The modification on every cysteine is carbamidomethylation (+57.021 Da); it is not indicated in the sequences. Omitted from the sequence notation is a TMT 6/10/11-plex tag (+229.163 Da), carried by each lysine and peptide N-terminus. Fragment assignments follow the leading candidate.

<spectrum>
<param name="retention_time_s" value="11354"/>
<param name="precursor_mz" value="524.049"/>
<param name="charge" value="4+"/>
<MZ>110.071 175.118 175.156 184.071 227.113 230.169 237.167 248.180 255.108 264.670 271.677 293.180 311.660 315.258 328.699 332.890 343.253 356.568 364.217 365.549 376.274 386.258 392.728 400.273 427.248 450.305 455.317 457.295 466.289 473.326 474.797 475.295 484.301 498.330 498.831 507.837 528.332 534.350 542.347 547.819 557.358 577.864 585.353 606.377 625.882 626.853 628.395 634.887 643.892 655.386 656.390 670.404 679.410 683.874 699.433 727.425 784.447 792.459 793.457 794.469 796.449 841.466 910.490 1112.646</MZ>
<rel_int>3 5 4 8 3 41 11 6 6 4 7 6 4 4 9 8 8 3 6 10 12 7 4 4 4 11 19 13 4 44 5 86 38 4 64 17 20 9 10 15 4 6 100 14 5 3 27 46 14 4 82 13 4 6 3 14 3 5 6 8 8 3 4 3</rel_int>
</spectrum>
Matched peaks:
ion	m/z
y_1	376.274
y_2	473.326
y_2²⁺	237.167
y_5²⁺	547.819
y_5³⁺	365.549
y_7²⁺	626.853
y_9²⁺	683.874
b_1	343.253
b_2	400.273
b_3	457.295
b_4	528.332
b_5	585.353
b_6	656.390
b_7	727.425
b_8	784.447
b_9	841.466
y_2-H2O	455.317
y_3-H3PO4	542.347
y_3-H3PO4²⁺	271.677
y_3-H2O²⁺	311.660
y_4-H3PO4²⁺	450.305
y_5-H3PO4²⁺	498.831
y_6-H3PO4²⁺	534.350
y_7-H3PO4²⁺	577.864
y_8-H3PO4²⁺	606.377
y_9-H3PO4²⁺	634.887
y_10-H3PO4²⁺	670.404
b_10-H2O	910.490
a_1	315.258
a_5	557.358
a_6	628.395
a_7	699.433
tag ion	230.169
Suggested sequence: IGGAGAAGGSAPKS[Phospho]PK
ID confidence: very high
Alternatives: none found
PTMs: phosphorylation on S14
Elemental formula: C80[13C]12H157N21[15N]3O28P
Monoisotopic mass: 2092.1650 Da
Matched intensity: 68%
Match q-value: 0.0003
Protein match: Phototropin (PHOT, Q8LPD9)
Protein's organism: Chlamydomonas reinhardtii

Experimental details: Organism(s): Chlamydomonas reinhardtii. Flagella proteins separated by SDS-PAGE, in-gel trypsin digestion, TMT 6-plex labelling, high-pH reversed-phase fractionation (8 fractions) or Fe-NTA phosphopeptide enrichment; nanoLC C18 on Q Exactive Plus or Orbitrap Fusion. Conditions of this sample: method: TMT 6-plex, Q Exactive Plus. Digestion: trypsin. Fragmentation was carried out by HCD.